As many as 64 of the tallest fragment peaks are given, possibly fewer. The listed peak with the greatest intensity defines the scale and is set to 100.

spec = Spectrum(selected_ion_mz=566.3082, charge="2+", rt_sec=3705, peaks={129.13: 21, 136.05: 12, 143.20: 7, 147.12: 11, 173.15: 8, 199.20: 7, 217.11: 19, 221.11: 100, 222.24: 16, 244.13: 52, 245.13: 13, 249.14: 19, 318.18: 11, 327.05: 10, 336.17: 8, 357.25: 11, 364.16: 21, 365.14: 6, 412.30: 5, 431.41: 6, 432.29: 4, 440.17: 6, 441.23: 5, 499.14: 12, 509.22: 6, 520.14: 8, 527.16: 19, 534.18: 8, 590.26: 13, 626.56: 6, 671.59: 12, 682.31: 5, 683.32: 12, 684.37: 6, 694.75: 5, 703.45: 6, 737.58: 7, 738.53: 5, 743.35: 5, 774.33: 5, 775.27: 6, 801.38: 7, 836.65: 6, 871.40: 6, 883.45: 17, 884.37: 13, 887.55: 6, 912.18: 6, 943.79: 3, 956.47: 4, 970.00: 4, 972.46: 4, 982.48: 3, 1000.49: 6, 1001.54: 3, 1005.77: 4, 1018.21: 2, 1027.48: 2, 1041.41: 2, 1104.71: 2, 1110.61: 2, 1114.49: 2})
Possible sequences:
#1 TFSIYYIPK: firm, 99%
PTMs: none | Formula: C57H82N10O14 | Mass error: +0.6 ppm | Cleavages seen: 6 of 8 | Precursor neutral mass: 1130.602 Da
Ions assigned:
ion	m/z
y1-H2O	129.13
imm(Y)	136.05
y1	147.12
a2	221.11
y2	244.13
b2	249.14
b3-H2O	318.18
b3	336.17
y3	357.25
y5	683.32
y5 M+1	684.37
b6	775.27
y7	883.45

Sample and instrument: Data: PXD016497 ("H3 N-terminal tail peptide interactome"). Biological source: Xenopus laevis. Experimental condition: material: egg extract; extract: biotinylated H3.3 N-terminal tail peptide pull-down, streptavidin beads. Enzymatic digestion was performed using trypsin. Mass spectrometer Orbitrap Fusion, fragmentation HCD. The fragment scans are low resolution (about ±0.5 m/z).